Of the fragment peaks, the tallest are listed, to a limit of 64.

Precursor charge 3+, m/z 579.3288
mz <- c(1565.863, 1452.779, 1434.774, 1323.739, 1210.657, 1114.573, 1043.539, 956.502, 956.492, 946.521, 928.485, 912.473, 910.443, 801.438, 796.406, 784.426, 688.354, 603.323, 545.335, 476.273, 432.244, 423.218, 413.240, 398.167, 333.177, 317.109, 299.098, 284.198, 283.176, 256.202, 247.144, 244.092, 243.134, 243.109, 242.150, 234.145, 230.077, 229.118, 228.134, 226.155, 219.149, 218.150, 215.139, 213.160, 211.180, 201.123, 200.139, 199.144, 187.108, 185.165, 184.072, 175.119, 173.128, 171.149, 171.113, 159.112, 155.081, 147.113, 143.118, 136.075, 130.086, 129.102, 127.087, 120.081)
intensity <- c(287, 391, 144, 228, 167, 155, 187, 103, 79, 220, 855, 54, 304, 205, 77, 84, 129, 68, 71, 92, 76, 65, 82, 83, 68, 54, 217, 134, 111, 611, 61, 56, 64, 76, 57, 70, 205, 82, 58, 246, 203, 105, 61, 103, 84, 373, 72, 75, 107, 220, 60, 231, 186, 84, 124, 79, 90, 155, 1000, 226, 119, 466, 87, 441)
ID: [Carbamidomethyl]-LLELGPKPEVAQQTR
Estimated confidence: 0.85
Competing matches: other, probability 0.15
Modifications: carbamidomethylation on the N-terminus
Formula: C76H130N22O24
Precursor error: +1.0 ppm
Intensity explained: 40%
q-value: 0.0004
Source protein: Coatomer subunit alpha (Copa, Q8CIE6)
Protein positions: 1128-1142
Observed mass: 1734.965 Da
Order not shown by the fragments: G5-K7, P8-V10, A11-T14
Assignments: a1+ 143.12, b1+ 171.11, y1+ 175.12, a2+ 256.20, GPK internal 283.18, b2+ 284.20, b3+ 413.24, y5+ 603.32, y8+ 928.49, y11+ 1210.66, y12+ 1323.74, y13-H2O+ 1434.77, y13+ 1452.78, y14+ 1565.86

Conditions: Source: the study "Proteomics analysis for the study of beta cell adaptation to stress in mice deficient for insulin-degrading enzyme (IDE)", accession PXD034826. Organism: Mus musculus. Conditions of this sample: strain: NOD; material: pancreatic islets. The digest was prepared with trypsin. Spectrometer: timsTOF. Charge deconvolution was applied to those fragments whose charge was readable.